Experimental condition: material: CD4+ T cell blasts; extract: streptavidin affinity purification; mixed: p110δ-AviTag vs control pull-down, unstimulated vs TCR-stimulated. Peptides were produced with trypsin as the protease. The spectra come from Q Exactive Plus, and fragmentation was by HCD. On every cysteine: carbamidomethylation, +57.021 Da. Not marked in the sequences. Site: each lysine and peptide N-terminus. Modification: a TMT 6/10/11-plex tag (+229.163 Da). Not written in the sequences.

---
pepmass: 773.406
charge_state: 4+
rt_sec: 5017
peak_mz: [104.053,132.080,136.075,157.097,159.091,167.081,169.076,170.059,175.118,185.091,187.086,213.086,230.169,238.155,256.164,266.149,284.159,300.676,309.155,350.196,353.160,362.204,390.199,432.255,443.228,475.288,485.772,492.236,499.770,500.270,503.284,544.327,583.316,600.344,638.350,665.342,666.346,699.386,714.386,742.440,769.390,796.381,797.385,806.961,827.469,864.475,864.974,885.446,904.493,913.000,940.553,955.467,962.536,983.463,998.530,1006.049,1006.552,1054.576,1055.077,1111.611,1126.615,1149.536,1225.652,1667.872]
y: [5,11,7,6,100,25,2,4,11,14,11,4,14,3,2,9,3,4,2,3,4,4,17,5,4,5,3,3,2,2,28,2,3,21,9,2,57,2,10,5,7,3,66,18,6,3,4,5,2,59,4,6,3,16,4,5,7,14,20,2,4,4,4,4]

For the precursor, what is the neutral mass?
(m/z − 1.00728) × 4 = 3089.595 Da.

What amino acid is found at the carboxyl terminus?
That is arginine (R).

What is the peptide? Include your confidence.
{"CLYMWPSVPDEKGELLNPAGTVR": "99%"}

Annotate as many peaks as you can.
104.053 = Imm-M | 136.075 = Imm-Y | 157.097 = internal PS-CO | 159.091 = Imm-W | 167.081 = internal PS-H2O | 175.118 = y1 | 185.091 = internal PS | 213.086 = internal PD | 230.169 = intact tag | 266.149 = internal PSV-H2O | 284.159 = internal PSV | 300.676 = y6^2 | 362.204 = a1 | 390.199 = b1 | 432.255 = y4 | 475.288 = a2 | 503.284 = b2 | 544.327 = internal EKG | 583.316 = y6-NH3 | 600.344 = y6 | 638.350 = a3 | 666.346 = b3 | 699.386 = internal PDEK | 714.386 = y7 | 742.440 = y12^2 | 769.390 = a4 | 797.385 = b4 | 806.961 = y13^2 | 827.469 = y8 | 864.475 = y14^2 | 864.974 = y14^2 isotope | 885.446 = internal PDEKGE | 904.493 = y15-NH3^2 | 913.000 = y15^2 | 940.553 = y9 | 955.467 = a5 | 962.536 = y16^2 | 983.463 = b5 | 1006.049 = y17^2 | 1006.552 = y17^2 isotope | 1054.576 = y18^2 | 1055.077 = y18^2 isotope | 1126.615 = y11 | 1149.536 = b7-H2O

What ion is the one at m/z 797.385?
At m/z 797.385 the ion is b4, which denotes the first 4 residues (CLYM), charge 1+.

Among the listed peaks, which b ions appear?
b1, b2, b3, b4 and b5.

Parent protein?
Phosphatidylinositol 4,5-bisphosphate 3-kinase catalytic subunit delta isoform (Pik3cd, O35904), residues 438 to 460 (shared; other genes: 1).